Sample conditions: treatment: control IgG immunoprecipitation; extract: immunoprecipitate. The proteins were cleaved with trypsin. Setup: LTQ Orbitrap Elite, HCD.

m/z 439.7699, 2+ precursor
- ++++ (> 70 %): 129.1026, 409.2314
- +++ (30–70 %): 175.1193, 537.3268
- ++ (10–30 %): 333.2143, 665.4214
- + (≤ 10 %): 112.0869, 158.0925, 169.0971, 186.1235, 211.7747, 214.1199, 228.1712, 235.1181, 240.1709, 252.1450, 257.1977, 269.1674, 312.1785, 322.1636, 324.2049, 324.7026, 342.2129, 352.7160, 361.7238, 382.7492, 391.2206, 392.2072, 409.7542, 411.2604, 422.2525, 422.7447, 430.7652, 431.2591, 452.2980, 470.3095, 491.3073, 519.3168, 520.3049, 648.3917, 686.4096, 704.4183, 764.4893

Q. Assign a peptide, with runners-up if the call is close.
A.
#1 GGVKKPHR (confidence 0.99)

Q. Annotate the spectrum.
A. imm. R-NH3 112.0869 | y1-NH3 158.0925 | y1 175.1193 | a3 186.1235 | b3 214.1199 | int(VK) 228.1712 | int(PH) 235.1181 | int(KK) 257.1977 | y4^2 269.1674 | y2 312.1785 | b4-H2O 324.2049 | y5-NH3^2 324.7026 | y5^2 333.2143 | b4 342.2129 | b7^2 352.7160 | y6^2 382.7492 | y3-H2O 391.2206 | y3-NH3 392.2072 | y3 409.2314 | y7^2 411.2604 | prec-H2O^2 430.7652 | prec-NH3^2 431.2591 | b5-H2O 452.2980 | b5 470.3095 | int(KKPH) 491.3073 | y4-H2O 519.3168 | y4-NH3 520.3049 | y4 537.3268 | y5-NH3 648.3917 | y5 665.4214 | b7-H2O 686.4096 | b7 704.4183 | y6 764.4893

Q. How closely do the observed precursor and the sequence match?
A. The expected m/z is 439.7696, making the error +0.7 ppm.

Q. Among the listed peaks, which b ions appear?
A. b3, b4, b5 and b7.

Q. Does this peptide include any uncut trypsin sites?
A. Number missed: 1, directly after K4.

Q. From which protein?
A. Histone H3.3 (H3-3A, P84243), residues 34 to 41; the same sequence is also encoded elsewhere (other genes: 4).